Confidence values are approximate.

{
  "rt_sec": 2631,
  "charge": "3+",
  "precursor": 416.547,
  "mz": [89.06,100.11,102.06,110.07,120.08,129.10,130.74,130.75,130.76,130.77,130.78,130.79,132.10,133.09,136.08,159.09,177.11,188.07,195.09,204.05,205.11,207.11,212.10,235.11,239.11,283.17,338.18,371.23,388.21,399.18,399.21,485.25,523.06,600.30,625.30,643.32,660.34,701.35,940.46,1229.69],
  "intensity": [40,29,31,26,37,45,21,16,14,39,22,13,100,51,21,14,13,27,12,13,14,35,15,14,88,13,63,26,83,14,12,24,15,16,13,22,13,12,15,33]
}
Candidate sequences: {"THVFASKESEI": "60%", "THVFASKESEL": "40%"}
Observed mass: 1246.619 Da
Interpreted peaks (top candidate):
132.10 → y1
239.11 → b2
338.18 → b3
485.25 → b4
643.32 → b6
625.30 → b6-18
102.06 → imm(E)
110.07 → imm(H)
120.08 → imm(F)

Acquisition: The sample originates from Homo sapiens. Recorded for this sample: material: lung tumor tissue; clinical group: non-small cell lung carcinoma; extract: MHC class I immunoprecipitation (W6/32), eluted peptides. Was there a digestion step? No, the peptides were measured without protease treatment. MS instrument: orbitrap.